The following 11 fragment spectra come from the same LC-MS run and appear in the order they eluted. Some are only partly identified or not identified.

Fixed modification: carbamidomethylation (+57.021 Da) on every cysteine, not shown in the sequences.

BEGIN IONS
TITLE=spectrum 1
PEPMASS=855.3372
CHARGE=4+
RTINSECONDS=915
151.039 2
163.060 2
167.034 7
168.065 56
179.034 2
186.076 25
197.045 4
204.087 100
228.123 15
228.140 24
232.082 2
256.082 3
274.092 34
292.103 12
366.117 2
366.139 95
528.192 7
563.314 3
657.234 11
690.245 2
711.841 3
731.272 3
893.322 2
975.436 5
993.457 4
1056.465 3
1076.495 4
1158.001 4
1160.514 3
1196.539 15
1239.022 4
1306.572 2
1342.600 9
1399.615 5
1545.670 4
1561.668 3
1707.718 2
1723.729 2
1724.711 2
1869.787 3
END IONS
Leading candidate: unknown

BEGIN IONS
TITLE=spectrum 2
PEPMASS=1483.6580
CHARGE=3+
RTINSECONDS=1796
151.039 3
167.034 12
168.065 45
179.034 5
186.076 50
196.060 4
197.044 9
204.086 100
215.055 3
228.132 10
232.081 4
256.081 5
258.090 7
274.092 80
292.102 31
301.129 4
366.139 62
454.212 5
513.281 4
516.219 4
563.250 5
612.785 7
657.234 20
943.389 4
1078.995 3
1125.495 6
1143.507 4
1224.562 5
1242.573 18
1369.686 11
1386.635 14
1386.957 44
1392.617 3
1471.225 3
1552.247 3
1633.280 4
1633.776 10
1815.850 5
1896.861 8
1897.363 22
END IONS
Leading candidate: no confident match

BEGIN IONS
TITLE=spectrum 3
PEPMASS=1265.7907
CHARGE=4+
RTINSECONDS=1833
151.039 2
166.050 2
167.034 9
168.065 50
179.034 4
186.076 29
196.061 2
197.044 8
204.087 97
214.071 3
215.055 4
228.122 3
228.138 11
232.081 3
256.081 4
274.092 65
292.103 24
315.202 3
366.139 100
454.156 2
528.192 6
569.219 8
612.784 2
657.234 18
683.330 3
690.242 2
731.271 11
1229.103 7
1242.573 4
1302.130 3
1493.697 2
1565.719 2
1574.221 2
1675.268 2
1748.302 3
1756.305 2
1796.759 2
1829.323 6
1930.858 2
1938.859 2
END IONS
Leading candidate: no reliable match

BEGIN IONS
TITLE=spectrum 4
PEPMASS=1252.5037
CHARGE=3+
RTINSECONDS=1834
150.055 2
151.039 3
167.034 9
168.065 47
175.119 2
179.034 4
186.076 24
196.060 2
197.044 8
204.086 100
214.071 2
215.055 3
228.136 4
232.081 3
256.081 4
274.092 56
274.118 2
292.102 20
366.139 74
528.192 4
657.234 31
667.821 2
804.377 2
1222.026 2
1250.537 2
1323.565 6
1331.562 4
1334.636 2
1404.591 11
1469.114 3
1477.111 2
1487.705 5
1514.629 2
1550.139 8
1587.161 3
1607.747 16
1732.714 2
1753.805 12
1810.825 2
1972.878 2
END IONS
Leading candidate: no confident match

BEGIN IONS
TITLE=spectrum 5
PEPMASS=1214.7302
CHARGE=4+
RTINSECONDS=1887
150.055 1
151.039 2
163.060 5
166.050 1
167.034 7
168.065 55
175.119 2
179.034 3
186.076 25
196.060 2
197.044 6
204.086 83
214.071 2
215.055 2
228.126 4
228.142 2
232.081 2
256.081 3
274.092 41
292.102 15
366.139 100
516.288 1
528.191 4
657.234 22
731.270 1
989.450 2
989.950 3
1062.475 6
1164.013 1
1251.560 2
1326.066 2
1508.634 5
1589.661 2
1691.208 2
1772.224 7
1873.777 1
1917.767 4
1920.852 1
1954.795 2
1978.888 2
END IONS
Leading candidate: unassigned

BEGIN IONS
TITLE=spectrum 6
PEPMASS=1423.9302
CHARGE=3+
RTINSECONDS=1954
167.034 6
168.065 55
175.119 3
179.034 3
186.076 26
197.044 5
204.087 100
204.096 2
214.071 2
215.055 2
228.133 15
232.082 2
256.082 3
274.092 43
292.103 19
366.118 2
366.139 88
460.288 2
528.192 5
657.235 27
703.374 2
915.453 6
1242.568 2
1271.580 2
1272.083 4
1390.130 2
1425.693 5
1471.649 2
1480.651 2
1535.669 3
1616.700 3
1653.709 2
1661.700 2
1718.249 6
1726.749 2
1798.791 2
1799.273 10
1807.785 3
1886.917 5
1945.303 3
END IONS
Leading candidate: unknown

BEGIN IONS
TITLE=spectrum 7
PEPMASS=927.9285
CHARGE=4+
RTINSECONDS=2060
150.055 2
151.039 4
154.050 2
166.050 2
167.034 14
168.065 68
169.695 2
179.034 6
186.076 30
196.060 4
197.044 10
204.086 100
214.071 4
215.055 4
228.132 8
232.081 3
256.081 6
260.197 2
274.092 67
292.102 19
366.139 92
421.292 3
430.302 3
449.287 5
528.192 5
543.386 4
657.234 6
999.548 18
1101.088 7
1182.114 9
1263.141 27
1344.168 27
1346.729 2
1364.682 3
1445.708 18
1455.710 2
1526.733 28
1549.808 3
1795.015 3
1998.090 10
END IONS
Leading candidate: VVLHPN[Glycan:HexNAc4Hex5NeuAc1]YSQVDIGLIK, 90%
Peaks accounted for: {"204.086": "HexNAc oxonium", "366.139": "HexHexNAc oxonium", "168.065": "HexNAc-2H2O oxonium", "274.092": "NeuAc-H2O oxonium", "186.076": "HexNAc-H2O oxonium", "1263.141": "Y4 2+", "1344.168": "Y5 2+", "292.102": "NeuAc oxonium", "999.548": "Y1 2+", "1998.090": "Y1", "1182.114": "Y3 2+", "228.132": "int QV", "1101.088": "Y2 2+", "657.234": "HexHexNAcNeuAc oxonium", "449.287": "b4", "528.192": "Hex2HexNAc oxonium", "543.386": "y5", "421.292": "a4", "430.302": "y4", "1795.015": "Y0", "1346.729": "y12", "260.197": "y2"}

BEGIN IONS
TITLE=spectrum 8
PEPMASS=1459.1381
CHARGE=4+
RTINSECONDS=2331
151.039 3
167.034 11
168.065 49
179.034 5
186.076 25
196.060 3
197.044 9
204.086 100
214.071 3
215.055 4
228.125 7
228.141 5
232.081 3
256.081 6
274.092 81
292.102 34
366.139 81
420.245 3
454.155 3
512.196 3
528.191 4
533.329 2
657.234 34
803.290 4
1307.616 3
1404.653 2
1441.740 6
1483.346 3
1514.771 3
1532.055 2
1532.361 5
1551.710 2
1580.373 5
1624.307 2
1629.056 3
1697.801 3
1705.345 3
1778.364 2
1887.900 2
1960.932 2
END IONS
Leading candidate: no confident match

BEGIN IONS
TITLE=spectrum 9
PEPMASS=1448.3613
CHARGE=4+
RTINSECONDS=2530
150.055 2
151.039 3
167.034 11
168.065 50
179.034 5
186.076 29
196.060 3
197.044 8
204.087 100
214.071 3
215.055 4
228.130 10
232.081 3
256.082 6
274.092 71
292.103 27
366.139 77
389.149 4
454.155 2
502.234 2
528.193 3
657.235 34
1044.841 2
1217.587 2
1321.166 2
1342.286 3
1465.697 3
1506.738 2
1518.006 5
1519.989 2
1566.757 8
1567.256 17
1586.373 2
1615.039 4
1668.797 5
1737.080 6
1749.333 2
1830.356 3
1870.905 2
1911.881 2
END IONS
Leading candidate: none found

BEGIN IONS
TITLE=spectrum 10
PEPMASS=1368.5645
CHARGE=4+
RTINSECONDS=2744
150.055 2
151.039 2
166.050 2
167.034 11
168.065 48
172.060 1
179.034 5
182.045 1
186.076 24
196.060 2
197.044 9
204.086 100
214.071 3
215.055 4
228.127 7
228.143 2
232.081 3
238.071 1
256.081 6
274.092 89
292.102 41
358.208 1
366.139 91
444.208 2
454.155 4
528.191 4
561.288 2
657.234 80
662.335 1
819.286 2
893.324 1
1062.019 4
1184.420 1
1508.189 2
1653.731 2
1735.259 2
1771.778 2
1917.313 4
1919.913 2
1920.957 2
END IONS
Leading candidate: unassigned

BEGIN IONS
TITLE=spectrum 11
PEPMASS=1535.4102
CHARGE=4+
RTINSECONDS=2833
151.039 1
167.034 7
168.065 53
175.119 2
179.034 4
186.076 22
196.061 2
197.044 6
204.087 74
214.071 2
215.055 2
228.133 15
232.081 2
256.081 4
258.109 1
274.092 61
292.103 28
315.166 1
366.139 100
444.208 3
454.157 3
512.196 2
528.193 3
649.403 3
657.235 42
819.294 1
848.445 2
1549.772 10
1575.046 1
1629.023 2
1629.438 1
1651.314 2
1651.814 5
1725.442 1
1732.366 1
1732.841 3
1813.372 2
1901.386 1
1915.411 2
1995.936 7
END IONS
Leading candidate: no confident match

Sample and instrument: Tissue samples come in paired C and N pieces from nine donors (G2–G10), possibly cancer and adjacent normal tissue. Plasma and RB samples were processed in triplicate with additional pretreatment variants (SMSC, RPR). Sample details: material: serum. The peptides result from digestion with trypsin. Precursors were fragmented using HCD.